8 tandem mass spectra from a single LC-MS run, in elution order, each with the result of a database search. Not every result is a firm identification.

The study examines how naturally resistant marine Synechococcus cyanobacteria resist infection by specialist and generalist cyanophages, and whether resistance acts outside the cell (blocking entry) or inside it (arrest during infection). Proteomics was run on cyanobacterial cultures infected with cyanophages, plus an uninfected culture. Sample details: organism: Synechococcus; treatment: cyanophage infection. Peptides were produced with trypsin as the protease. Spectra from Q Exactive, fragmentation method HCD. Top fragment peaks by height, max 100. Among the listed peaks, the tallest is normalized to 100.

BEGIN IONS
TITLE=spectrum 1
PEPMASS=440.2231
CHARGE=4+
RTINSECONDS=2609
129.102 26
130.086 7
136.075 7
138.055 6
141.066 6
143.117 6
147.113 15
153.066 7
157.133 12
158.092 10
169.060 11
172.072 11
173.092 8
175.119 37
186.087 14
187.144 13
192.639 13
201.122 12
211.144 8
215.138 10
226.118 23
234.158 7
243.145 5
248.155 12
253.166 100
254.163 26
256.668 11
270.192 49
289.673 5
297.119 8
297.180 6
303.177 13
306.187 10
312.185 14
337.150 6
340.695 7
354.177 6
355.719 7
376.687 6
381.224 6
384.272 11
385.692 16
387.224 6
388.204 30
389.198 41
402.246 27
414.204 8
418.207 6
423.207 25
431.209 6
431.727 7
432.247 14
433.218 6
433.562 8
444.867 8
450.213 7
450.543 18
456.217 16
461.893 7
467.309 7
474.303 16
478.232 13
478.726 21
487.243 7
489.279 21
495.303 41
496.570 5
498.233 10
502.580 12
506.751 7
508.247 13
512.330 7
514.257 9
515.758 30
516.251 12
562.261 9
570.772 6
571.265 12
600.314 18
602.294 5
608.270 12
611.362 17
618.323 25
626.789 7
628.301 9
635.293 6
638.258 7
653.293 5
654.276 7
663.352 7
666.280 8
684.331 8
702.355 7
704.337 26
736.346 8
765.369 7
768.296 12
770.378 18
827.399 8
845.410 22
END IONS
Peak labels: no assignments
Putative peptide: unassigned

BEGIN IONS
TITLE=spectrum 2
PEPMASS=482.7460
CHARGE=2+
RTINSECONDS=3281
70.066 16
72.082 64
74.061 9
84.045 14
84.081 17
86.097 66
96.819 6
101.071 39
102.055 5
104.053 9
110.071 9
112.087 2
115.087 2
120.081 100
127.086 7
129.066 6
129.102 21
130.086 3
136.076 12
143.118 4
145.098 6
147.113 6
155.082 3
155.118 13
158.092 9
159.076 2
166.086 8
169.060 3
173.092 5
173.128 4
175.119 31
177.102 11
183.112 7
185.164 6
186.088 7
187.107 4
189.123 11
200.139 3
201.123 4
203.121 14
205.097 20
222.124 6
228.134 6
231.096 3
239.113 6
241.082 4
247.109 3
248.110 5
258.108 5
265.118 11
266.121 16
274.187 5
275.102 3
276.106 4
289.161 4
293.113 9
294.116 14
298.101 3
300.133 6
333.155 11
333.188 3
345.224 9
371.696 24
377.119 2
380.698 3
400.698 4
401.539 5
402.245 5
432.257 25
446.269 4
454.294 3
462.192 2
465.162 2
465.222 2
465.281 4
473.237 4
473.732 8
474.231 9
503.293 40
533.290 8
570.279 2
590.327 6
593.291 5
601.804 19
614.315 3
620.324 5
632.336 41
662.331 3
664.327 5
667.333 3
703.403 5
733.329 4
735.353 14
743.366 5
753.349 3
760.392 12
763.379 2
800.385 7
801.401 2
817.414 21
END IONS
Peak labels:
- F immonium, 120.081
- V immonium, 72.082
- y6, 632.336
- y5, 503.293
- Q immonium, 101.071
- y1, 175.119
- y4, 432.257
- y7-H2O++, 371.696
- y8, 817.414
- b2, 205.097
- E-H2O immonium, 84.045
- y7, 760.392
- a2, 177.102
- b3, 333.155
- y3, 345.224
- p-NH3++, 474.231
- y1-NH3, 158.092
- internal-GQ, 186.088
- y8-NH3, 800.385
- y2, 274.187
- y7-NH3, 743.366
- E immonium, 102.055
- internal-QE, 258.108
- y8-NH3++, 400.698
- y7++, 380.698
- internal-AS, 159.076
- R-NH3 immonium, 112.087
Putative peptide: FGQEASAVR [0.99]
Chemical formula: C41H65N13O14
Matched intensity: 50%
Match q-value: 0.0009

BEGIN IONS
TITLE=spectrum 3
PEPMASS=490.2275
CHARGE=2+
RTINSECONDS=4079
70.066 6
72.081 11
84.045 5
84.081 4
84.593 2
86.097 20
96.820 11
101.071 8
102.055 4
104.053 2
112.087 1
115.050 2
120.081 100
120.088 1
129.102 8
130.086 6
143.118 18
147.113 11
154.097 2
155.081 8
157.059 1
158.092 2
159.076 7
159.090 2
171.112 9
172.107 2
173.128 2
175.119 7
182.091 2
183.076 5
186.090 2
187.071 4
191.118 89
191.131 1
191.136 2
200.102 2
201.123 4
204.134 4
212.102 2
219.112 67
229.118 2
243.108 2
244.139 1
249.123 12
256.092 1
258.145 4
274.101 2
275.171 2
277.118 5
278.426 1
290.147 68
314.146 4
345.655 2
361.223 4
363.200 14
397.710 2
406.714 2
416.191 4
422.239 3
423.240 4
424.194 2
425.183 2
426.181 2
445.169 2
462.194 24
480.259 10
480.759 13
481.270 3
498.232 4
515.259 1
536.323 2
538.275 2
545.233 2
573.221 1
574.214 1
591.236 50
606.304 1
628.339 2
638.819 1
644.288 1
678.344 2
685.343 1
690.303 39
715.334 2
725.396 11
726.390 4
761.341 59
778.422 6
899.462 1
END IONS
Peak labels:
- F immonium, 120.081
- a2, 191.118
- b3, 290.147
- b2, 219.112
- y7, 761.341
- y5, 591.236
- b7, 690.303
- y4, 462.194
- internal-AV-CO, 143.118
- V immonium, 72.081
- internal-AV, 171.112
- y1, 175.119
- internal-EG-CO, 159.076
- E-H2O immonium, 84.045
- internal-EG, 187.071
- E immonium, 102.055
- internal-VE-CO, 201.123
- y6++, 345.655
- y1-NH3, 158.092
- internal-VE, 229.118
- y4-NH3, 445.169
- y5-NH3, 574.214
- R-NH3 immonium, 112.087
- y5-H2O, 573.221
Putative peptide: AFAVEGDS[+27.9949]R [0.85] / other [0.15]
Chemical formula: C41H62N12O16
Matched intensity: 69%
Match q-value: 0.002

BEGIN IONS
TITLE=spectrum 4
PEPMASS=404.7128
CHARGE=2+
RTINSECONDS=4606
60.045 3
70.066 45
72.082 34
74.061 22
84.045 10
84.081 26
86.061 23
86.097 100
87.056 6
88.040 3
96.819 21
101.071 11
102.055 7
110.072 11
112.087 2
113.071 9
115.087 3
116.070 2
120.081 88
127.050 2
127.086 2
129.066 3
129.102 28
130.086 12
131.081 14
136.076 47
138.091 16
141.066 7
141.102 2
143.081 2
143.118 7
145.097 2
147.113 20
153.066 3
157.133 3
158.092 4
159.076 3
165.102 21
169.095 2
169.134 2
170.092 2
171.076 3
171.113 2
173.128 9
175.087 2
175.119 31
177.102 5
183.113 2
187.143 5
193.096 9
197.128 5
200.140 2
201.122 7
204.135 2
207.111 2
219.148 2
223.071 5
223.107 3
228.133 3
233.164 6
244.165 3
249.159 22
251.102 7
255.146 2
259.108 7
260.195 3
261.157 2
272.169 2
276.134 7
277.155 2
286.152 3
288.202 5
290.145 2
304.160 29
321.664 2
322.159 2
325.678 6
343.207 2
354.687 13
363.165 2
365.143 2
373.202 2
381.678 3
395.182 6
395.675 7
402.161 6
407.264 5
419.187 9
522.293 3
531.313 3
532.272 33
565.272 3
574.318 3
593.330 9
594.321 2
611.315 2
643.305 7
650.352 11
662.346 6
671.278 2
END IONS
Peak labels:
- L/I immonium, 86.097
- F immonium, 120.081
- y1-H2O, 129.102
- K-NH3 immonium, 84.081
- T immonium, 74.061
- y1, 147.113
- a1, 131.081
- y1-NH3, 130.086
- y6, 650.352
- y5, 593.330
- y6++, 325.678
- b4, 402.161
- y3, 407.264
- y2, 260.195
- y4, 522.293
- b1, 159.076
- D immonium, 88.040
Putative peptide: [+57.0215]-TGADFLK [0.75] / other [0.25]

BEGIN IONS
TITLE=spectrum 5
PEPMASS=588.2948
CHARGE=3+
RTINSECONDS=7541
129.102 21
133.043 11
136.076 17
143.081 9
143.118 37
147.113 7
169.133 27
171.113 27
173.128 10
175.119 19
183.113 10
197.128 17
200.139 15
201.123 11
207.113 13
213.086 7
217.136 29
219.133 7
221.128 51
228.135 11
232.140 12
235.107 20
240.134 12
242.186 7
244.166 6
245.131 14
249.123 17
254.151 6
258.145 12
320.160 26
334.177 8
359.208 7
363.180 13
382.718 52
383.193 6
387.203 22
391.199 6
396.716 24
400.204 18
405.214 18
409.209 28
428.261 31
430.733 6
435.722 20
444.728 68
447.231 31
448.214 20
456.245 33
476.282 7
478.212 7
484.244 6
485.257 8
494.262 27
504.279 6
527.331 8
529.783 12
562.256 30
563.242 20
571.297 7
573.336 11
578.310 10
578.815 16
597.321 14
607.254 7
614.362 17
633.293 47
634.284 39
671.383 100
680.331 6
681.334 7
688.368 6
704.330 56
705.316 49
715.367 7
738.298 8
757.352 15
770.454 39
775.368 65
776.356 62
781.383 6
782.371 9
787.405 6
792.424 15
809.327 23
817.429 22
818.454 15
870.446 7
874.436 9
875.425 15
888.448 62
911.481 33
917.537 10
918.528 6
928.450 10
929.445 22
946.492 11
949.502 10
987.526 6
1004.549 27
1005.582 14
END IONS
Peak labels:
- b8++, 444.728
- y8, 775.368
- b8, 888.448
- y7, 704.330
- y6, 633.293
- y4, 447.231
- y5, 562.256
- b7++, 409.209
- b9++, 494.262
- b8-H2O++, 435.722
- y1, 175.119
- b7-H2O++, 400.204
- y8-H2O, 757.352
- y2, 232.140
- b10++, 529.783
- y10-NH3, 928.450
- y9, 874.436
- b9-H2O++, 485.257
- b6, 688.368
Putative peptide: M[+15.9949]KTPLTEAVAAADSQGR via the M+1 peak [0.75] / M[+15.9949]KTPLTEAVAAADSQ[+0.9840]GR [0.10]

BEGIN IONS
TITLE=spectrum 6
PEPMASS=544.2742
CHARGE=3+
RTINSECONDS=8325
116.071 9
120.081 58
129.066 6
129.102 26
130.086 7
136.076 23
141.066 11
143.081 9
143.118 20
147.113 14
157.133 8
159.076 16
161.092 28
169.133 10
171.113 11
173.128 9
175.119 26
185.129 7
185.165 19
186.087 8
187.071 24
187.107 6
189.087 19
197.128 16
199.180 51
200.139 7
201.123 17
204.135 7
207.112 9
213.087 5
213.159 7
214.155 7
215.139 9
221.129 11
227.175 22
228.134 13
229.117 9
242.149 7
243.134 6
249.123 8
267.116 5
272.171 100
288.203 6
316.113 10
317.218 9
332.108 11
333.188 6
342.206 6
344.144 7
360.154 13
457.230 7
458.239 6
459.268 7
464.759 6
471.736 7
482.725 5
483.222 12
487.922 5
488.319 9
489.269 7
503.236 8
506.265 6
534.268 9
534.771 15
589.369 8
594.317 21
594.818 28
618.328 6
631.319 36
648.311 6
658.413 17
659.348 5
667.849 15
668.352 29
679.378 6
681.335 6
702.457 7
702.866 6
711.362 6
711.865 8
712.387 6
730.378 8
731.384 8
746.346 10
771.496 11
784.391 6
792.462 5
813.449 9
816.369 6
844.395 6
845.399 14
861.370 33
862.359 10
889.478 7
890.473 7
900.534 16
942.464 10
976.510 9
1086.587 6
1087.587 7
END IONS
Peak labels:
- F immonium, 120.081
- y1, 175.119
- y9, 942.464
- y7 M+1, 731.384
- b2, 186.087
- y7, 730.378
- y9++, 471.736
- y4, 459.268
Putative peptide: GQGLFGQPDGDVNLGR via the M+1 peak [0.60] / other [0.40]

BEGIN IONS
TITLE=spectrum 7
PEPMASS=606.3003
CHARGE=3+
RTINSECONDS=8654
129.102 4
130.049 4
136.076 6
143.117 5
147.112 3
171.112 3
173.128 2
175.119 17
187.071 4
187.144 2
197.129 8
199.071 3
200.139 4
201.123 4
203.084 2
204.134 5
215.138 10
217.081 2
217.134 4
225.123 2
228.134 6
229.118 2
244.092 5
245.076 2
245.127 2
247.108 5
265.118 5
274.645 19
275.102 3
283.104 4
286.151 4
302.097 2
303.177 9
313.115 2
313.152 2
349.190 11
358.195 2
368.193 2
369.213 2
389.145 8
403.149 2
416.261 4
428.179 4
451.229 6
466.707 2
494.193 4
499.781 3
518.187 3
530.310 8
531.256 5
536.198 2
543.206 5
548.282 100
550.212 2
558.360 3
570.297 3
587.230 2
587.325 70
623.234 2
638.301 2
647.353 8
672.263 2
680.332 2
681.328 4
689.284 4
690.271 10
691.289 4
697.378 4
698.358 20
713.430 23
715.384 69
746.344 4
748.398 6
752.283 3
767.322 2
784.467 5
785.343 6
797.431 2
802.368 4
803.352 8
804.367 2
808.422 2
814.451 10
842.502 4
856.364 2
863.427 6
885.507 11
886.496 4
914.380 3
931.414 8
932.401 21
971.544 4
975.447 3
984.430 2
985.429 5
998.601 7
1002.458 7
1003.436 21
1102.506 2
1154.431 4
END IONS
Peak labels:
- y5, 587.325
- y6, 715.384
- b8, 932.401
- b9, 1003.436
- y6-NH3, 698.358
- y1, 175.119
- y7, 814.451
- b6, 690.271
- y2, 303.177
- b7, 803.352
- y4, 530.310
- b7-H2O, 785.343
- internal-VQ, 228.134
- internal-QN[+0.9840], 244.092
- b9-H2O, 985.429
- internal-AV-CO, 143.117
- internal-PSQN[+0.9840]D, 543.206
- internal-PSQN[+0.9840], 428.179
- y3, 416.261
- internal-VQ-CO, 200.139
- y2-NH3, 286.151
- internal-DL-CO, 201.123
- a2, 217.134
- a9, 975.447
- internal-AV, 171.112
- y5-NH3, 570.297
- b8-H2O, 914.380
- y6++, 358.195
- internal-DL, 229.118
- b6-H2O, 672.263
- b2, 245.127
- y7-NH3, 797.431
- internal-PSQ, 313.152
- b10, 1102.506
Putative peptide: FPSQN[+0.9840]DLEAVQGNIQR [0.75] / FPSQ[+0.9840]NDLEAVQGNIQR [0.25]

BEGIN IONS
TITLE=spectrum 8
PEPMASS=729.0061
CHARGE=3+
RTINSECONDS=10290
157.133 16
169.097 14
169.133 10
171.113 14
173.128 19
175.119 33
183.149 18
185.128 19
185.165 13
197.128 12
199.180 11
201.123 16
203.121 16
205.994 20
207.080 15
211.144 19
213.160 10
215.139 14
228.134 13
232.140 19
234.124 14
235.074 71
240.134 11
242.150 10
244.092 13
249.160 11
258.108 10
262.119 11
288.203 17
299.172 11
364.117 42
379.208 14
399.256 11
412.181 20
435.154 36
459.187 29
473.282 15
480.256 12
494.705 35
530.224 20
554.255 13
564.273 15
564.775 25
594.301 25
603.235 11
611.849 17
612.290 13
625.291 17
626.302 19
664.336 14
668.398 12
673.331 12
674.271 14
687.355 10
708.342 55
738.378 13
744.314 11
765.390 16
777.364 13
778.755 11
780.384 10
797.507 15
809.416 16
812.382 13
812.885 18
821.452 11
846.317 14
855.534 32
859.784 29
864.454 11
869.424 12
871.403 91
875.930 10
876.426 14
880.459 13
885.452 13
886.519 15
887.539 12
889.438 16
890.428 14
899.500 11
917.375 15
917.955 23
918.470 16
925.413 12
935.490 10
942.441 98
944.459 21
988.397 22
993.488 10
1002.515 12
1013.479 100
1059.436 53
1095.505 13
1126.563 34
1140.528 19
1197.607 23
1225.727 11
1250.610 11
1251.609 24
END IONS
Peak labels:
- y9, 1013.479
- y8, 942.441
- y7, 871.403
- b2, 235.074
- y6, 708.342
- b12, 1059.436
- b3, 364.117
- b4, 435.154
- y10, 1126.563
- y1, 175.119
- y5, 594.301
- y12-NH3, 1251.609
- y11, 1197.607
- b11, 988.397
- internal-PAAGD, 412.181
- y2, 232.140
- internal-AL, 185.128
- internal-AL-CO, 157.133
- a2, 207.080
- y3, 379.208
- y18++ M+1, 876.426
- internal-AP, 169.097
- internal-AGD, 244.092
- y8-NH3, 925.413
- y4, 480.256
- internal-APA, 240.134
- y18++, 875.930
- internal-DAA, 258.108
Putative peptide: AM[+31.9898]EAPAAGDAAALAAYNNTFGR [0.85] / other [0.15]
Chemical formula: C92H141N27O33S
Matched intensity: 46%
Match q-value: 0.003